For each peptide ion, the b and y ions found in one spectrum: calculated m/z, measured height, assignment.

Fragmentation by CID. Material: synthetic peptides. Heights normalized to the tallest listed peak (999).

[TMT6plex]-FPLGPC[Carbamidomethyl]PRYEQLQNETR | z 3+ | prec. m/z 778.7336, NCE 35
979.481: 999 <y16²⁺>, 1030.017: 370 <b15²⁺>, 377.239: 170 <b1>, 723.874: 130 <b10²⁺>, 908.474: 120 <b13²⁺>
965.496: 110 <b14²⁺>, 1080.541: 110 <b16²⁺>, 874.413: 100 <y14²⁺>, 644.397: 90 <b4>, 276.167: 80 <y2>
787.903: 80 <b11²⁺>, 844.445: 80 <b12²⁺>, 760.395: 70 <y6>, 888.453: 70 <y7>, 901.480: 70 <b6>
587.375: 60 <b3>, 1017.496: 60 <y8>, 577.821: 50 <b8²⁺>, 717.360: 50 <y11²⁺>, 647.311: 40 <y5>
845.902: 40 <y13²⁺>, 930.955: 40 <y15²⁺>, 1180.559: 40 <y9>, 659.352: 30 <b9²⁺>, 474.291: 20 <b2>
519.252: 20 <y4>, 741.450: 20 <b5>

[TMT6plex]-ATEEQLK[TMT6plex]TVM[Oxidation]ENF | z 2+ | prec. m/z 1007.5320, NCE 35
729.932: 999 <b9²⁺>, 924.992: 829 <b12²⁺>, 680.398: 410 <b8²⁺>, 867.971: 350 <b11²⁺>, 901.483: 310 <b6>
803.450: 230 <b10²⁺>, 1258.741: 230 <b7>, 629.874: 190 <b7²⁺>, 660.340: 190 <b4>, 788.399: 190 <b5>
531.298: 140 <b3>, 1113.581: 140 <y7>, 1458.857: 120 <b9>, 1359.788: 90 <b8>, 1226.665: 60 <y8>
1354.724: 60 <y9>, 1483.766: 60 <y10>, 1713.857: 60 <y12>, 857.432: 50 <y12²⁺>, 402.255: 40 <b2>
556.207: 40 <y4>, 677.866: 40 <y9²⁺>, 301.207: 30 <b1>, 806.908: 30 <y11²⁺>, 557.294: 20 <y7²⁺>
742.387: 20 <y10²⁺>, 756.323: 20 <y6>, 1612.809: 20 <y11>, 1605.892: 10 <b10>

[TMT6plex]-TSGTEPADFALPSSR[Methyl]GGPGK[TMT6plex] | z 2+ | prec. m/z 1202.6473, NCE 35
1416.816: 999 <y12>, 988.574: 959 <y8>, 1085.626: 569 <y9>, 1699.933: 330 <y15>, 705.362: 320 <b5>
1319.668: 320 <b11>, 850.470: 200 <y15²⁺>, 1037.542: 100 <y19²⁺>, 1135.547: 100 <b9>, 644.393: 90 <y5>
1269.748: 90 <y11>, 1206.584: 70 <b10>, 576.319: 60 <b4>, 1531.843: 50 <y13>, 873.452: 40 <b7>
475.271: 30 <b3>, 530.350: 30 <y3>, 1015.013: 30 <b19²⁺>, 1828.975: 30 <y16>, 1987.045: 30 <y18>
418.250: 20 <b2>, 587.371: 20 <y4>, 802.414: 20 <b6>, 814.510: 20 <y6>, 880.954: 20 <b15²⁺>
901.542: 20 <y7>, 994.026: 20 <y18²⁺>, 1874.945: 20 <b17>, 376.276: 10 <y1>, 914.991: 10 <y16²⁺>
1760.902: 10 <b15>, 1817.923: 10 <b16>, 1930.023: 10 <y17>

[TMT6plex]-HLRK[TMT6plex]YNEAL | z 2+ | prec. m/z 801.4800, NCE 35
700.414: 999 <b7²⁺>, 735.933: 549 <b8²⁺>, 636.414: 260 <b3>, 497.340: 50 <b4²⁺>, 966.546: 50 <y6>
367.229: 40 <b1>, 578.871: 40 <b5²⁺>, 618.369: 40 <y8²⁺>, 1235.731: 30 <y8>, 1122.647: 20 <y7>
480.313: 10 <b2>, 993.672: 10 <b4>

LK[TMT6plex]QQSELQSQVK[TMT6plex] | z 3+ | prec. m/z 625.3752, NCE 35
376.276: 999 <y1>, 592.845: 879 <b8²⁺>, 749.925: 709 <b11²⁺>, 475.344: 659 <y2>, 690.435: 420 <y4>
603.403: 380 <y3>, 700.391: 380 <b10²⁺>, 528.816: 250 <b7²⁺>, 818.493: 220 <y5>, 636.361: 150 <b9²⁺>
472.274: 130 <b6²⁺>, 599.408: 110 <b3>, 471.349: 70 <b2>, 409.750: 60 <y5²⁺>, 466.292: 60 <y6²⁺>
814.498: 60 <b5>, 1056.625: 60 <b7>, 727.466: 50 <b4>, 943.541: 50 <b6>, 702.388: 30 <y10²⁺>
302.205: 20 <y3²⁺>, 345.721: 20 <y4²⁺>, 407.753: 20 <b5²⁺>, 530.814: 20 <y7²⁺>, 931.577: 20 <y6>
1184.684: 20 <b8>, 364.237: 10 <b4²⁺>, 1060.620: 10 <y7>, 1271.716: 10 <b9>

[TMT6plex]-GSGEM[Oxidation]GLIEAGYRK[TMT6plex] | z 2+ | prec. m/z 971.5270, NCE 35
823.499: 999 <y5>, 1119.555: 479 <b9>, 752.462: 356 <y4>, 560.288: 274 <b4>, 952.541: 246 <y6>
376.276: 205 <y1>, 877.429: 192 <b7>, 1235.731: 192 <y9>, 1065.625: 164 <y7>, 783.893: 150 <b13²⁺>
990.513: 150 <b8>, 532.377: 137 <y2>, 1566.778: 137 <b13>, 1382.766: 123 <y10>, 691.887: 110 <y10²⁺>
784.919: 110 <y12²⁺>, 1190.592: 110 <b10>, 707.323: 68 <b5>, 828.435: 68 <y13²⁺>, 1568.830: 68 <y12>
374.224: 55 <b2>, 431.245: 41 <b3>, 618.369: 41 <y9²⁺>, 1410.677: 41 <b12>, 533.316: 27 <y7²⁺>
695.440: 27 <y3>, 764.345: 27 <b6>, 1178.709: 27 <y8>, 1247.614: 27 <b11>, 1511.809: 27 <y11>
1655.862: 27 <y13>

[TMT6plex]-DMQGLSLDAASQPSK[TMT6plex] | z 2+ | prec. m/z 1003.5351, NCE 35
1089.545: 999 <b8>, 560.361: 987 <y3>, 917.525: 928 <y7>, 1446.710: 435 <b12>, 774.402: 400 <b5>
775.451: 400 <y5>, 1232.668: 376 <y10>, 1231.619: 306 <b10>, 846.488: 294 <y6>, 1032.552: 282 <y8>
376.276: 235 <y1>, 861.434: 235 <b6>, 974.518: 212 <b7>, 1160.582: 200 <b9>, 661.318: 176 <b4>
1145.636: 176 <y9>, 604.296: 153 <b3>, 1402.774: 141 <y12>, 701.891: 129 <y12²⁺>, 476.238: 118 <b2>
1630.794: 106 <b14>, 345.197: 94 <b1>, 831.440: 94 <y14²⁺>, 673.380: 82 <y11²⁺>, 688.419: 71 <y4>
1318.651: 71 <b11>, 1345.752: 71 <y11>, 463.308: 59 <y2>, 573.322: 47 <y9²⁺>, 1530.833: 47 <y13>
1661.873: 35 <y14>, 1543.762: 24 <b13>

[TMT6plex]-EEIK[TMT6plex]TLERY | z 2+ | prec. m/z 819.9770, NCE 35
729.440: 999 <b8²⁺>, 640.874: 340 <y8²⁺>, 1301.772: 270 <b7>, 488.255: 210 <b2>, 651.389: 210 <b7²⁺>
1151.699: 200 <y7>, 338.182: 180 <y2>, 576.353: 180 <y7²⁺>, 681.357: 130 <y5>, 1038.615: 130 <y6>
1280.741: 120 <y8>, 359.213: 100 <b1>, 586.868: 100 <b6²⁺>, 958.597: 90 <b4>, 601.339: 80 <b3>
1172.729: 60 <b6>, 1059.645: 50 <b5>, 580.309: 40 <y4>, 467.225: 30 <y3>, 479.802: 30 <b4²⁺>
530.326: 30 <b5²⁺>, 519.811: 20 <y6²⁺>

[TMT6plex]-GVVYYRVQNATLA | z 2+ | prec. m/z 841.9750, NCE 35
797.451: 999 <b12²⁺>, 740.909: 942 <b11²⁺>, 654.867: 428 <b9²⁺>, 597.845: 342 <b8²⁺>, 690.385: 314 <b10²⁺>
811.455: 314 <b5>, 485.328: 171 <b3>, 1198.621: 171 <y10>, 386.260: 143 <b2>, 648.392: 143 <b4>
1297.690: 143 <y11>, 484.282: 86 <b6²⁺>, 649.349: 86 <y11²⁺>, 287.192: 57 <b1>, 698.883: 57 <y12²⁺>
1035.558: 57 <y9>, 599.814: 29 <y10²⁺>, 872.495: 29 <y8>, 967.556: 29 <b6>, 1066.625: 29 <b7>
1194.683: 29 <b8>, 1308.726: 29 <b9>, 1379.763: 29 <b10>, 1396.758: 29 <y12>, 1480.811: 29 <b11>

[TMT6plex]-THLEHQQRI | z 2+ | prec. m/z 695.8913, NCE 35
630.344: 999 <b8²⁺>, 681.379: 925 <y5>, 710.403: 666 <b4>, 1060.565: 370 <y8>, 581.361: 333 <b3>
810.422: 296 <y6>, 923.506: 296 <y7>, 847.462: 222 <b5>, 331.218: 185 <b1>, 530.786: 185 <y8²⁺>
416.262: 111 <y3>, 468.277: 111 <b2>, 544.320: 111 <y4>, 975.521: 111 <b6>, 424.235: 74 <b5²⁺>
488.264: 74 <b6²⁺>, 1103.579: 74 <b7>, 405.714: 37 <y6²⁺>, 462.257: 37 <y7²⁺>, 552.293: 37 <b7²⁺>

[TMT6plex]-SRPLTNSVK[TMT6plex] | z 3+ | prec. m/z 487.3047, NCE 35
376.276: 999 <y1>, 475.344: 905 <y2>, 473.303: 659 <b2>, 562.376: 452 <y3>, 449.769: 358 <b6²⁺>
676.419: 339 <y4>, 542.819: 132 <b8²⁺>, 777.467: 113 <y5>, 237.155: 94 <b2²⁺>, 392.748: 94 <b5²⁺>
285.682: 75 <b3²⁺>, 493.285: 75 <b7²⁺>, 572.356: 75 <y8²⁺>, 1084.631: 75 <b8>, 188.642: 57 <y1²⁺>
342.224: 57 <b4²⁺>, 987.604: 57 <y7>, 317.202: 38 <b1>, 494.305: 38 <y7²⁺>, 570.356: 38 <b3>
683.440: 38 <b4>, 445.779: 19 <y6²⁺>, 898.531: 19 <b6>, 985.563: 19 <b7>

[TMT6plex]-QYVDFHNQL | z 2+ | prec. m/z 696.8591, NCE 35
631.312: 999 <b8²⁺>, 735.387: 769 <b4>, 567.282: 539 <b7²⁺>, 658.331: 380 <y5>, 882.456: 200 <b5>
1019.515: 200 <b6>, 510.261: 150 <b6²⁺>, 511.262: 80 <y4>, 620.361: 60 <b3>, 374.203: 50 <y3>
1133.558: 40 <b7>, 521.292: 30 <b2>, 773.358: 30 <y6>, 358.229: 20 <b1>, 1035.489: 20 <y8>

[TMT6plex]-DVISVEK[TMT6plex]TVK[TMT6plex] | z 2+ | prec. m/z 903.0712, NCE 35
730.976: 999 <y9²⁺>, 1248.793: 430 <y7>, 933.650: 270 <y4>, 1062.692: 270 <y5>, 872.493: 250 <b6>
345.197: 240 <b1>, 444.266: 230 <b2>, 557.350: 230 <b3>, 376.276: 220 <y1>, 644.382: 180 <b4>
715.437: 180 <b9²⁺>, 624.900: 170 <y7²⁺>, 1361.877: 170 <y8>, 576.392: 130 <y3>, 1429.867: 130 <b9>
665.903: 120 <b8²⁺>, 1161.761: 120 <y6>, 1229.751: 120 <b7>, 1460.945: 90 <y9>, 475.344: 80 <y2>
681.442: 80 <y8²⁺>, 743.450: 80 <b5>, 1330.798: 80 <b8>, 615.379: 50 <b7²⁺>, 531.850: 40 <y5²⁺>
581.384: 40 <y6²⁺>

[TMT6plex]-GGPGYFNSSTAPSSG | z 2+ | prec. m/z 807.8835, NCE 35
1268.611: 999 <b11>, 347.156: 440 <y4>, 1197.574: 110 <b10>, 661.351: 90 <b5>, 418.193: 70 <y5>
1096.526: 50 <b9>, 922.462: 40 <b7>, 1009.494: 40 <b8>, 693.305: 30 <y8>, 954.416: 30 <y10>
519.241: 20 <y6>, 606.273: 20 <y7>, 1271.554: 20 <y13>, 344.213: 10 <b2>